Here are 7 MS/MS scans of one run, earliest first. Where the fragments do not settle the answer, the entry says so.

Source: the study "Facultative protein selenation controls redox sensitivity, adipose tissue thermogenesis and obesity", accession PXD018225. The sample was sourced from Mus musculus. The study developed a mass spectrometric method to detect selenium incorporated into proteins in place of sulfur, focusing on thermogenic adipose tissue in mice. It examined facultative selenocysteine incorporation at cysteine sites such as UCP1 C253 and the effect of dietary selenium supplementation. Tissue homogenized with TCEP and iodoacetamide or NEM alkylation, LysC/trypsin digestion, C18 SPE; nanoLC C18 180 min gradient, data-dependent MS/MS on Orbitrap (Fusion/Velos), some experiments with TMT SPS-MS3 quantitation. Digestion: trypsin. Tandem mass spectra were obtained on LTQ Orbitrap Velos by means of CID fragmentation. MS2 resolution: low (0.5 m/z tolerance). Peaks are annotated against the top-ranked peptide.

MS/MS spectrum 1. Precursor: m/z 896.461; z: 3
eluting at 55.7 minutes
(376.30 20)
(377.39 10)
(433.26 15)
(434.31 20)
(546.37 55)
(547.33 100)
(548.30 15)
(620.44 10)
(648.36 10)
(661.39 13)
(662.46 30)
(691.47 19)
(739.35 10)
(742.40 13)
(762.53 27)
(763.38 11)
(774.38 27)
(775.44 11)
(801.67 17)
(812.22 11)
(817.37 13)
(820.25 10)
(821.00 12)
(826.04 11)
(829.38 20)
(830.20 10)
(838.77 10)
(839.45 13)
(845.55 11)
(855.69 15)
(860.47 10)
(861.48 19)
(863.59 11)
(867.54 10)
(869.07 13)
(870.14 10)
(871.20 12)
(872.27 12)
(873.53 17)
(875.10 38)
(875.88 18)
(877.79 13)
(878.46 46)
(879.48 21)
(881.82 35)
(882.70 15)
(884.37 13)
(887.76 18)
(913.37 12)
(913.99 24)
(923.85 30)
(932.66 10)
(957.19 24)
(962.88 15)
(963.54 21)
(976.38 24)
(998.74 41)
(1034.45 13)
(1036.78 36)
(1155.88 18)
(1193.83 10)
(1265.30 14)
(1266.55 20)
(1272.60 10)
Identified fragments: 376.30 (y1 +K[TMT6plex]), 620.44 (y3 +ML), 691.47 (y4 +A), 762.53 (y5 +A), 861.48 (y6 +V), 932.66 (y7 +A), 957.19 (y15(2+)), 1193.83 (y20(2+)), 774.38 (b6), 873.53 (b7 +V), 1272.60 (b10 +HFD), 547.33 (b13(3+) +THE), 913.37 (b15(2+) +DA), 962.88 (b16(2+) +V), 998.74 (b17(2+) +A), 869.07 (b14-18(2+)), 763.38 (y5 isotope), 775.44 (b6 isotope)
Possible sequences: {"[TMT6plex]-ATGEADVHFDTHEDAVAAMLK[TMT6plex] selected as M+1": "99%"}

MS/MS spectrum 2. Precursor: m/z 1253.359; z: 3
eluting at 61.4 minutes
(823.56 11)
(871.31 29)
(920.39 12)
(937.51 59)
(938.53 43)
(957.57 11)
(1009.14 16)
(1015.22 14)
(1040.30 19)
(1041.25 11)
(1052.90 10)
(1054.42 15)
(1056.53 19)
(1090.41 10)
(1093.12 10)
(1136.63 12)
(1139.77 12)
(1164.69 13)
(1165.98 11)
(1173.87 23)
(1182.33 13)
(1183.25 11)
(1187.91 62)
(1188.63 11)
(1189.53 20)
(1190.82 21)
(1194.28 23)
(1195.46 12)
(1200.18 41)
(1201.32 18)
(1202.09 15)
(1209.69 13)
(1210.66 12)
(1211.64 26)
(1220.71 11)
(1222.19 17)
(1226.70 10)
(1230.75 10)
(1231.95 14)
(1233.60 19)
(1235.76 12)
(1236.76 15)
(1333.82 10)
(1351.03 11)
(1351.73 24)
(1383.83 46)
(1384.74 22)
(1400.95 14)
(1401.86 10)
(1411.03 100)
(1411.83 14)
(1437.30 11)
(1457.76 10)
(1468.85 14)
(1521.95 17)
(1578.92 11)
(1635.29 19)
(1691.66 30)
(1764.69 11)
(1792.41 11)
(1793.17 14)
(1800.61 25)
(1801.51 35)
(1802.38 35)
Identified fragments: 957.57 (y6), 1056.53 (y7 +V), 1383.83 (y10 +PTE), 1200.18 (y16(2+)), 1411.03 (y19(2+) +C[Nethylmaleimide]GH), 937.51 (b6), 1009.14 (b14(2+)), 1187.91 (b15(2+) +K[TMT6plex]), 1351.03 (b18(2+) +PTE), 1400.95 (b19(2+) +V), 1457.76 (b20(2+) +N), 1521.95 (b21(2+) +Q), 1090.41 (b23(3+) +IL), 1691.66 (b24(2+) +I), 920.39 (b6-17), 938.53 (b6 isotope), 1384.74 (y10 isotope)
Possible sequences: {"[TMT6plex]-RGHIEDC[Nethylmaleimide]GHWTQIEK[TMT6plex]PTEVNQILIK[TMT6plex] selected as M+1": "50%", "[TMT6plex]-RGHIEDC[Nethylmaleimide]GHWTQ[Deamidated]IEK[TMT6plex]PTEVNQILIK[TMT6plex]": "30%", "none of these": "20%"}
The 1 Da shift has two readings: isotope or deamidation.

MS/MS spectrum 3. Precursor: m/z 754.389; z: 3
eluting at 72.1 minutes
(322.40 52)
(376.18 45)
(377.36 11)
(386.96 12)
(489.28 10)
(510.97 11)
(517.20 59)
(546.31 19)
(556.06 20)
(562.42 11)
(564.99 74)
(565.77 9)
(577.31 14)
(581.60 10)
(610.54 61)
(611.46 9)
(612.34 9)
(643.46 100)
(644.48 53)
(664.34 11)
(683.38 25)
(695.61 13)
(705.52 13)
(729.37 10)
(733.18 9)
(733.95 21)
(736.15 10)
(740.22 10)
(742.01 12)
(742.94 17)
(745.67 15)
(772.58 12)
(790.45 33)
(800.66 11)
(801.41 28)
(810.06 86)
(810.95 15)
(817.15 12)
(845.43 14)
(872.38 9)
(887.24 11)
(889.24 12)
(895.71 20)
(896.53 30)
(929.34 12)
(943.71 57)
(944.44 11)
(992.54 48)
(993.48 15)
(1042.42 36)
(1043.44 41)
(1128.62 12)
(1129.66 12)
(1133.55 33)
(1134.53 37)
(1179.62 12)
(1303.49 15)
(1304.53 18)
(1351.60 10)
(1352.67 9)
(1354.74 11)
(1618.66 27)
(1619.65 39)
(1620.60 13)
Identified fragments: 376.18 (y1 +K[TMT6plex]), 489.28 (y2 +I), 546.31 (y3 +G), 643.46 (y4 +P), 322.40 (y4(2+)), 386.96 (y5(2+) +E), 610.54 (y10(2+)), 695.61 (y12(2+) +GI), 817.15 (y14(2+) +DQ), 872.38 (b8), 929.34 (b9 +G), 1042.42 (b10 +I), 1303.49 (b13 +GGF), 745.67 (b15(2+) +GE), 1618.66 (b16 +E), 810.06 (b16(2+)), 943.71 (b19(2+) +PGI), 377.36 (y1 isotope), 644.48 (y4 isotope)
Possible sequences: {"NIGWGTDQGIGGFGEEPGIK[TMT6plex]": "99%"}

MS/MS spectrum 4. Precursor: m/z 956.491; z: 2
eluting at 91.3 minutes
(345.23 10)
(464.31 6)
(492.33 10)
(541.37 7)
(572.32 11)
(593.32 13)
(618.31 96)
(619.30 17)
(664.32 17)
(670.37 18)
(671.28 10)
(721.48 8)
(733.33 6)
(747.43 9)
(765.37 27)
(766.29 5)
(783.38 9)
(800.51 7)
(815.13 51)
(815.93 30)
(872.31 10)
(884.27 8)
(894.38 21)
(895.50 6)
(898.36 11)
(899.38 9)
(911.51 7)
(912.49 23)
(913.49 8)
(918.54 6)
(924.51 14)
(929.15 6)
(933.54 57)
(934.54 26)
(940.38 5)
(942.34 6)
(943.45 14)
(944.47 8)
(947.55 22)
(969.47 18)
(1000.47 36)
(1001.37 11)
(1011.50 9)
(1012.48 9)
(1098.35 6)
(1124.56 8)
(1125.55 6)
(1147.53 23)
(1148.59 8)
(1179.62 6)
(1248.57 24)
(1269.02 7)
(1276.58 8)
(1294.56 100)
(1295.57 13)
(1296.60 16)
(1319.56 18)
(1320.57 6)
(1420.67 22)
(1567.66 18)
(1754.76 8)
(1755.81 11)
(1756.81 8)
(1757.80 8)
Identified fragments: 618.31 (y5), 733.33 (y6 +D), 943.45 (y8 +PL), 1000.47 (y9 +G), 1147.53 (y10 +F), 1248.57 (y11 +T), 1319.56 (y12 +A), 1420.67 (y13 +T), 1567.66 (y14 +F), 345.23 (b1 +[TMT6plex]-D), 492.33 (b2 +F), 593.32 (b3 +T), 664.32 (b4 +A), 765.37 (b5 +T), 912.49 (b6 +F), 969.47 (b7 +G), 1179.62 (b9 +PL), 1294.56 (b10 +D), 747.43 (b5-18), 894.38 (b6-18), 1276.58 (b10-18), 464.31 (a2), 947.55 (p-18(2+)), 619.30 (y5 isotope), 766.29 (b5 isotope), 895.50 (b6-18 isotope), 913.49 (b6 isotope), 944.47 (y8 isotope), 1001.37 (y9 isotope), 1148.59 (y10 isotope), 1295.57 (b10 isotope), 1320.57 (y12 isotope)
Possible sequences: {"[TMT6plex]-DFTATFGPLDS[Formyl]LNTR": "80%", "[TMT6plex]-DFTATFGPLDSLNT[Formyl]R": "5%"}
The fragments leave the site open.

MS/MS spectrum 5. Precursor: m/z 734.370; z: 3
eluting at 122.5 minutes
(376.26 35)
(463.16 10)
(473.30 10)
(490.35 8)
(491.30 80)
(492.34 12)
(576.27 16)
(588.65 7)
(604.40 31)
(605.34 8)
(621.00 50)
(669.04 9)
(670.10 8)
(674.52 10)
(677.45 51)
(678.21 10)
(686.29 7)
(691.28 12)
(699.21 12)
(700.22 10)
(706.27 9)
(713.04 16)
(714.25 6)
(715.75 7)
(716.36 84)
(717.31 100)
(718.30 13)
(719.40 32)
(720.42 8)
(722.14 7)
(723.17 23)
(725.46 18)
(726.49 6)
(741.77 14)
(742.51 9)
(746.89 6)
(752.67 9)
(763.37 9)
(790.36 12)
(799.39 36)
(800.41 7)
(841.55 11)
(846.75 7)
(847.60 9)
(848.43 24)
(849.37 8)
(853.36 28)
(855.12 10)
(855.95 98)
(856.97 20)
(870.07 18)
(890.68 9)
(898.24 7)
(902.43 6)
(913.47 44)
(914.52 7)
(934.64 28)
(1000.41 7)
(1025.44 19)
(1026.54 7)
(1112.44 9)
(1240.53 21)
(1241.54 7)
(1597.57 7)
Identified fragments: 376.26 (y1 +K[TMT6plex]), 491.30 (y2 +S[Formyl]), 604.40 (y3 +I), 719.40 (y4 +D), 848.43 (y5 +E), 763.37 (b4), 1025.44 (b6 +DF), 1112.44 (b7 +S), 1240.53 (b9 +GA), 621.00 (b9(2+)), 677.45 (b10(2+) +L), 741.77 (b11(2+) +E), 1597.57 (b12 +D), 799.39 (b12(2+)), 855.95 (b13(2+) +I), 913.47 (b14(2+) +S[Formyl]), 473.30 (y2-18), 576.27 (b8-18(2+)), 790.36 (b12-18(2+)), 492.34 (y2 isotope), 605.34 (y3 isotope), 720.42 (y4 isotope), 849.37 (y5 isotope), 1026.54 (b6 isotope), 1241.54 (b9 isotope)
Possible sequences: {"[TMT6plex]-TC[Nethylmaleimide]GFDFSGALEDIS[Formyl]K[TMT6plex]": "90%"}

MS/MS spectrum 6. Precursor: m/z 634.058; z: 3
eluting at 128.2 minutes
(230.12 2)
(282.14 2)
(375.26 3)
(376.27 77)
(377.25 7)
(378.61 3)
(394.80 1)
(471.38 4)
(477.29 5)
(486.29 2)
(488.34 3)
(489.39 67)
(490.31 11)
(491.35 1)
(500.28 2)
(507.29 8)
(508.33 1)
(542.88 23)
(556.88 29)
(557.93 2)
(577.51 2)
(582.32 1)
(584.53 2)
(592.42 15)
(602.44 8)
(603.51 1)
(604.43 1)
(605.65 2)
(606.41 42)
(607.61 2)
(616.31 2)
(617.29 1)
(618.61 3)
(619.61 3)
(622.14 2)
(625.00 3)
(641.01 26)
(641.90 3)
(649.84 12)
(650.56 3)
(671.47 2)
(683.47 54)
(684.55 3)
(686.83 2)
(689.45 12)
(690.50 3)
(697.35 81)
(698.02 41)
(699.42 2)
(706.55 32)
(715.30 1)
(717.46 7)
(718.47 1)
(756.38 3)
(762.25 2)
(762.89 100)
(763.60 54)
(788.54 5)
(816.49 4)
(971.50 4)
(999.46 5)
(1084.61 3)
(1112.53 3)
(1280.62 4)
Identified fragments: 376.27 (y1 +K[TMT6plex]), 489.39 (y2 +L), 602.44 (y3 +L), 689.45 (y4 +S), 788.54 (y5 +V), 756.38 (b5), 999.46 (b7 +S[Formyl]Q), 1112.53 (b8 +I), 556.88 (b8(2+)), 606.41 (b9(2+) +V), 649.84 (b10(2+) +S), 706.55 (b11(2+) +L), 762.89 (b12(2+) +L), 471.38 (y2-18), 1280.62 (b10-18), 641.01 (b10-18(2+)), 697.35 (b11-18(2+)), 377.25 (y1 isotope), 490.31 (y2 isotope), 603.51 (y3 isotope), 690.50 (y4 isotope)
Possible sequences: {"[TMT6plex]-IGDLQS[Formyl]QIVSLLK[TMT6plex]": "80%", "none of these": "20%"}

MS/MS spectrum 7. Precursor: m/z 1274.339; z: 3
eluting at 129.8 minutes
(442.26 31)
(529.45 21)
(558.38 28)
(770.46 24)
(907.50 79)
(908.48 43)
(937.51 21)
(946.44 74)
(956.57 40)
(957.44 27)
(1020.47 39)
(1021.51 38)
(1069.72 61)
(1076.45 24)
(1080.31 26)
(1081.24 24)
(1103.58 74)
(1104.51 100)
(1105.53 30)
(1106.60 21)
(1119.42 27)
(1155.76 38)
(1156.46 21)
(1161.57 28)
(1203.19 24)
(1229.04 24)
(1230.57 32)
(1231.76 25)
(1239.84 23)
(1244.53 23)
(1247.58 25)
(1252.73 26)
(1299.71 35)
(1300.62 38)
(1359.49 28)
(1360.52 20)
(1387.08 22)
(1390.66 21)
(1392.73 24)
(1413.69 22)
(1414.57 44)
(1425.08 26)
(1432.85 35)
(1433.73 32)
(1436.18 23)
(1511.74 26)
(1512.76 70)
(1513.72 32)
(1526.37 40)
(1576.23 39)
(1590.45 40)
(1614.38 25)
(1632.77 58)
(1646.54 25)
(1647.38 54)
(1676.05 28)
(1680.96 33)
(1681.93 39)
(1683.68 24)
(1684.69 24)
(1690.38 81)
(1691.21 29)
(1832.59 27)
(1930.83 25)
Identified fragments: 442.26 (y4), 529.45 (y5 +S), 770.46 (y7 +QL), 907.50 (y8 +H), 1020.47 (y9 +I), 1247.58 (y11 +QV), 946.44 (y18(2+)), 1069.72 (y20(2+) +MD), 1155.76 (y22(2+) +GD), 1359.49 (y26(2+)), 1632.77 (y31(2+)), 1676.05 (y32(2+) +S), 558.38 (b3 +[TMT6plex]-QLS), 956.57 (b7), 1103.58 (b8 +F), 1299.71 (b10 +PV), 1511.74 (b12 +LV), 1526.37 (b27(2+)), 1590.45 (b28(2+) +Q), 1690.38 (b30(2+) +LS), 937.51 (y18-18(2+)), 908.48 (y8 isotope), 957.44 (b7 isotope)
Possible sequences: {"[TMT6plex]-QLSPTEAFPVLVGDMDNSGSLN[Deamidated]AQVIHQLSPGLR": "45%", "[TMT6plex]-QLSPTEAFPVLVGDMDNSGSLNAQ[Deamidated]VIHQLSPGLR": "30%", "[TMT6plex]-QLSPTEAFPVLVGDMDN[Deamidated]SGSLNAQVIHQLSPGLR": "10%", "none of these": "15%"}
The fragments leave the site open.